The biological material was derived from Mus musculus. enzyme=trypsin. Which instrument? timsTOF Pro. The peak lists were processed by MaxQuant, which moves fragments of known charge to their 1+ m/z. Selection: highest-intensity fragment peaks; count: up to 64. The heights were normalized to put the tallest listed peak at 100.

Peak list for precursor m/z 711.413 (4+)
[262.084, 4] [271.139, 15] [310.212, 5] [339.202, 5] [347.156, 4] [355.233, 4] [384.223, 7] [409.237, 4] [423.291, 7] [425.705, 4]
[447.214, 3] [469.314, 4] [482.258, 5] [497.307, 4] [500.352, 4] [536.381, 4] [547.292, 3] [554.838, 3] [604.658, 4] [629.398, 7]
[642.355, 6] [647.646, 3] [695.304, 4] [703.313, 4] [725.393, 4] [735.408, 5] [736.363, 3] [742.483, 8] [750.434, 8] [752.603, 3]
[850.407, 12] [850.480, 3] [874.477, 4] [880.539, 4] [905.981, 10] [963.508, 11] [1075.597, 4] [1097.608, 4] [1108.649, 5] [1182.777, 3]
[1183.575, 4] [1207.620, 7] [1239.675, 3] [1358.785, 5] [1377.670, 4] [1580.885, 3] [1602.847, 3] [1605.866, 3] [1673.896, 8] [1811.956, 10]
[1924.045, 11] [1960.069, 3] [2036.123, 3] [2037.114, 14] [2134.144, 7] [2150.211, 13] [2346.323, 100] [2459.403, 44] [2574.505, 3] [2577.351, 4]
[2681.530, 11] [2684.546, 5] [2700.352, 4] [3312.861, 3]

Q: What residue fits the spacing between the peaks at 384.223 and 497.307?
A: Difference 113.084, in line with leucine or isoleucine (L/I) (residue mass 113.084).

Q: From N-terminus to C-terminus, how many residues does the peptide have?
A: It contains 25 residues.

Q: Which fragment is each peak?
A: y4 at 500.352 | y5 at 629.398 | y6 at 742.483 | y9 at 1108.649 | y11 at 1358.785 | y13 at 1602.847 | y14 at 1673.896 | y15^2 at 905.981 | y16 at 1924.045 | y17 at 2037.114 | y18 at 2150.211 | y18^2 at 1075.597 | y19^3 at 750.434 | y20 at 2346.323 | y21 at 2459.403 | b3 at 271.139 | b4 at 384.223 | b5 at 497.307 | a5 at 469.314 | LPV internal at 310.212 | QLL internal at 355.233 | PVLLL internal at 536.381

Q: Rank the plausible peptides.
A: AAQLLPVLLLHAEDHITQHLEIVLR
ID confidence: 0.99

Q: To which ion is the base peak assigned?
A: The peak at m/z 2346.323 is the ion y20, which here means the last 20 residues (PVLLLHAEDHITQHLEIVLR), charge 1+.